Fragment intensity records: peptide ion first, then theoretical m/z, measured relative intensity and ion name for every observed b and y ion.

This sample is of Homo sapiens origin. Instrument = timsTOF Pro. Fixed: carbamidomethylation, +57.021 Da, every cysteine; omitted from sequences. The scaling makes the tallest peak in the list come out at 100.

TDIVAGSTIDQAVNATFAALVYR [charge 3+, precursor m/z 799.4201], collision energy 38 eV
330.166 83 b3
429.234 100 b4
550.335 69 y4
557.293 60 b6
621.372 95 y5
692.409 33 y6
839.477 99 y7
940.525 94 y8
1011.562 62 y9
1125.605 80 y10
1224.674 32 y11
1385.691 74 b14
1423.769 22 y13

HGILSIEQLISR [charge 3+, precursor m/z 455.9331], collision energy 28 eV
195.088 67 b2
262.151 36 y2
308.172 55 b3
375.235 81 y3
421.256 36 b4
473.272 31 y8 2+
488.319 75 y4
508.288 100 b5
616.378 53 y5
621.372 33 b6
745.420 32 y6
750.414 46 b7
858.504 24 y7
878.473 35 b8

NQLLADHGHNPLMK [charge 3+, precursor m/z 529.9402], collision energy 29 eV
243.109 61 b2
356.193 49 b3
467.240 98 y8 2+
488.290 23 y4
524.753 72 y9 2+
560.272 78 y10 2+
599.292 100 b11 2+
602.333 16 y5
616.814 88 y11 2+
673.356 73 y12 2+
796.413 42 y7
933.472 79 y8
986.480 49 b9
1048.499 39 y9
1197.576 30 b11

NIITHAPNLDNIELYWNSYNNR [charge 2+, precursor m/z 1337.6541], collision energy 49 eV
442.266 55 b4
566.268 86 y4
579.325 39 b5
650.362 100 b6
767.343 22 y6

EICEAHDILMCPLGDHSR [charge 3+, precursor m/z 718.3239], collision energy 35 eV
200.109 90 y3 2+
391.201 91 y7 2+
399.210 85 y3
532.207 54 b4
541.253 62 b9 2+
571.258 52 y5
684.342 85 y6
740.303 71 b6
781.395 68 y7
855.330 44 b7
941.426 100 y8
968.414 41 b8
1072.466 39 y9
1081.498 19 b9
1185.550 34 y10
1212.539 44 b10

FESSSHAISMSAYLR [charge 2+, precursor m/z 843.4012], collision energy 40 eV
451.266 63 y3
609.336 100 y5
675.273 16 b6
746.310 58 b7
827.408 35 y7
859.394 28 b8
1011.529 33 y9
1148.588 31 y10

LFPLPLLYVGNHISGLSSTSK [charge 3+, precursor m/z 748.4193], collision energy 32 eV
261.160 72 b2
358.213 50 b3
509.257 15 y5
594.304 55 y12 2+
622.341 77 y6
766.394 72 y8
838.454 58 y16 2+
886.981 97 y17 2+
943.523 55 y18 2+
992.049 100 y19 2+
1016.537 59 y10
1130.580 14 y11
1286.670 43 y13

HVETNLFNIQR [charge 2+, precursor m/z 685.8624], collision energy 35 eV
237.135 28 b2
366.177 22 b3
416.262 16 y3
467.225 25 b4
530.305 22 y4
581.268 19 b5
677.373 67 y5
694.352 17 b6
790.457 8 y6
904.500 50 y7
955.463 13 b8
1005.548 16 y8
1068.547 18 b9
1134.590 100 y9
1233.659 24 y10

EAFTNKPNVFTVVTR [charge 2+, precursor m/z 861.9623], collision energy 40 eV
375.235 30 y3
449.203 33 b4
474.303 17 y4
563.246 50 b5
575.351 38 y5
691.341 34 b6
722.420 57 y6
788.394 15 b7
821.488 19 y7
902.437 9 b8
935.531 20 y8
1032.584 100 y9
1148.573 13 b10
1160.679 31 y10
1249.621 22 b11
1274.722 12 y11
1348.690 19 b12
1375.769 15 y12